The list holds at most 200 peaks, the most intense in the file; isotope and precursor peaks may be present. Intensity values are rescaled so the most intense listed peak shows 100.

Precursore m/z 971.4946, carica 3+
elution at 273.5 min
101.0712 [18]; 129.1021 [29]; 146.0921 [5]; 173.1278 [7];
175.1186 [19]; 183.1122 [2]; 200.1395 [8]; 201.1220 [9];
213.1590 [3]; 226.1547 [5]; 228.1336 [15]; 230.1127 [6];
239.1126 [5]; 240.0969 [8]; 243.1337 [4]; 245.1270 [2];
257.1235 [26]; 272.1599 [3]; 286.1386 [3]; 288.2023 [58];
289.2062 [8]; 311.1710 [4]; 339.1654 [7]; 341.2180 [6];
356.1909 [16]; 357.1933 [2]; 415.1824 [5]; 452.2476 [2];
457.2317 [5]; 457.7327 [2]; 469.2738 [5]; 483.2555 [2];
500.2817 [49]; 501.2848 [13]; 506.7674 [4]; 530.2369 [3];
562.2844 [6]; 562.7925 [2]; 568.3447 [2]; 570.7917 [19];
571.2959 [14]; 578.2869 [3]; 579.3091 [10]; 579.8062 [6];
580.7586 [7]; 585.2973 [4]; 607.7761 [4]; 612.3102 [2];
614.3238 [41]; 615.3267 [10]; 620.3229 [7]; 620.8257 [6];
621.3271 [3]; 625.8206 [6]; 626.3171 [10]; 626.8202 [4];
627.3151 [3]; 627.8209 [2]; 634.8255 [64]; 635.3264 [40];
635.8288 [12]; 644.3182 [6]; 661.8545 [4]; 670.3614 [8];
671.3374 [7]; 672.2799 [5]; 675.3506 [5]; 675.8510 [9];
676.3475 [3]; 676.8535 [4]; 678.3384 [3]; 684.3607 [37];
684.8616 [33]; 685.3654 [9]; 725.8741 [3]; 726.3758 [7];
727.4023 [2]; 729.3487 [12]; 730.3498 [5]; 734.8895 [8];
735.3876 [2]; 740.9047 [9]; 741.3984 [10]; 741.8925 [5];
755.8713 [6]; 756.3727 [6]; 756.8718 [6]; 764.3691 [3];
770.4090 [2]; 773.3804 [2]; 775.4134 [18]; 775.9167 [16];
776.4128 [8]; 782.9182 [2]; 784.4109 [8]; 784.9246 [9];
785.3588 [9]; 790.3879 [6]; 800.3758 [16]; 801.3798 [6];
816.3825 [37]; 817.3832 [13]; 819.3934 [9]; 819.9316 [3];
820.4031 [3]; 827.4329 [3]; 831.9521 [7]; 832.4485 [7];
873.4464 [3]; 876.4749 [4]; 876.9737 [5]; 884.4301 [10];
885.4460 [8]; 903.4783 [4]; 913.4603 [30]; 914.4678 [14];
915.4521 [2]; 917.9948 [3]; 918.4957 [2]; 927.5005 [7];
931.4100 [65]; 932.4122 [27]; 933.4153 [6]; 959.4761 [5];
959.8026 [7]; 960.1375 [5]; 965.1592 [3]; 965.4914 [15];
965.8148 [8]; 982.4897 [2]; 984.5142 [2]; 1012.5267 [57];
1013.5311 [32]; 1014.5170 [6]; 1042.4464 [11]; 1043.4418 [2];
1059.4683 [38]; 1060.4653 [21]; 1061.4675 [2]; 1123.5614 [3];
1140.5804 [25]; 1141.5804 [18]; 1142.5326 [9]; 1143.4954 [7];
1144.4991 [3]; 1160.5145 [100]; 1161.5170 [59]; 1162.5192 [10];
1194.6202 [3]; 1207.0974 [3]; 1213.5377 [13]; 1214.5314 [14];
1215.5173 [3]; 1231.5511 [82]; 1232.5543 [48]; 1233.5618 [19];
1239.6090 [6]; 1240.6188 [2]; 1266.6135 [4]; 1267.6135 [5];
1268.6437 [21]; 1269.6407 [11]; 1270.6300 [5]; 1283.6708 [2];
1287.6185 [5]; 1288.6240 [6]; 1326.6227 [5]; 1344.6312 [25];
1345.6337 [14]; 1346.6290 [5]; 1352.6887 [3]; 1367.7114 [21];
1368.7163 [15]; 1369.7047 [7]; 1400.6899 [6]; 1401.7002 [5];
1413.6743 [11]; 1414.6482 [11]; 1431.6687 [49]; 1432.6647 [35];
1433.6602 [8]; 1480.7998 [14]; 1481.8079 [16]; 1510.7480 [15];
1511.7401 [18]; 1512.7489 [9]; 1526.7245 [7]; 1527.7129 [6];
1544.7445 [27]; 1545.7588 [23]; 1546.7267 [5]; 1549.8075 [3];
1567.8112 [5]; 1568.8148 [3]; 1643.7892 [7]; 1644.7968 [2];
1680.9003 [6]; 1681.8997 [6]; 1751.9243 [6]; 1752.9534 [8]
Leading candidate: KPSETQELVQQVLSLATQDSDNPDLR via the M+1 peak - very likely
PTMs: none
Elemental formula: C122H203N35O47
Precursor neutral mass: 2911.462 Da (M+1 peak)
Order not shown by the fragments: K1-P2, S3-Q6, P23-D24
Annotated peaks: immonium Q (101.0712) | internal-LS-28 (173.1278) | y1 (175.1186) | internal-LS-18 (183.1122) | internal-VQ-28 (200.1395) | internal-LS (201.1220) | internal-LV (213.1590) | b2 (226.1547) | internal-VQ (228.1336) | internal-TQ (230.1127) | internal-EL (243.1337) | internal-QQ (257.1235) | internal-SLA (272.1599) | y2 (288.2023) | y2 13C (289.2062) | internal-LVQ (341.2180) | internal-VQQ (356.1909) | internal-VQQ 13C (357.1933) | internal-PSET (415.1824) | b8^2+ (457.2317) | b8^2+ 13C (457.7327) | internal-LVQQ (469.2738) | y4-17 (483.2555) | y4 (500.2817) | y4 13C (501.2848) | b9^2+ (506.7674) | y9^2+ (530.2369) | b10-17^2+ (562.2844) | b10^2+ (570.7917) | b10^2+ 13C (571.2959) | y10^2+ (580.7586) | y5 (614.3238) | y5 13C (615.3267) | b11-18^2+ (625.8206) | b11-17^2+ (626.3171) | b11-17^2+ 13C (626.8202) | b11^2+ (634.8255) | b11^2+ 13C (635.3264) | b11^2+ 13C2 (635.8288) | b6 (671.3374) | internal-PSETQE (672.2799) | b12-18^2+ (675.3506) | b12-17^2+ (675.8510) | b12-17^2+ 13C (676.3475) | b12-17^2+ 13C2 (676.8535) | b12^2+ (684.3607) | b12^2+ 13C (684.8616) | b12^2+ 13C2 (685.3654) | y6 (729.3487) | y6 13C (730.3498) | b13^2+ (740.9047) | y14-17^2+ (764.3691) | b14-18^2+ (775.4134) | b14-18^2+ 13C (775.9167) | b14-18^2+ 13C2 (776.4128) | b14^2+ (784.4109) | b7 (800.3758) | b7 13C (801.3798) | y7 (816.3825) | y7 13C (817.3832) | b15-18^2+ (831.9521) | b15-18^2+ 13C (832.4485) | b16^2+ (876.4749) | b16^2+ 13C (876.9737) | b8 (913.4603) | b8 13C (914.4678) | b17-18^2+ (917.9948) | b17-18^2+ 13C (918.4957) | y8 (931.4100) | y8 13C (932.4122) | y8 13C2 (933.4153) | prec-18^3+ (965.1592) | prec-17^3+ (965.4914) | b9 (1012.5267) | b9 13C (1013.5311) | y9-17 (1042.4464) | y9-17 13C (1043.4418) | y9 (1059.4683) | y9 13C (1060.4653) | y9 13C2 (1061.4675) | b10-17 (1123.5614) | b10 (1140.5804) | b10 13C (1141.5804) | y10-17 (1143.4954) | y10-17 13C (1144.4991) | y10 (1160.5145) | y10 13C (1161.5170) | y10 13C2 (1162.5192) | y11-18 (1213.5377) | y11-17 (1214.5314) | y11 (1231.5511) | y11 13C (1232.5543) | y11 13C2 (1233.5618) | b11 (1268.6437) | b11 13C (1269.6407) | y12-18 (1326.6227) | y12 (1344.6312) | y12 13C (1345.6337) | y12 13C2 (1346.6290) | b12 (1367.7114) | b12 13C (1368.7163) | y13-17 (1414.6482) | y13 (1431.6687) | y13 13C (1432.6647) | y13 13C2 (1433.6602) | b13 (1480.7998) | b13 13C (1481.8079) | y14-18 (1526.7245) | y14 (1544.7445) | y14 13C (1545.7588) | b14-18 (1549.8075) | b14 (1567.8112) | b14 13C (1568.8148) | b15 (1680.9003) | b15 13C (1681.8997)

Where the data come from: Sample: Homo sapiens. Proteins were digested with trypsin. The technique used to fragment the peptides was HCD.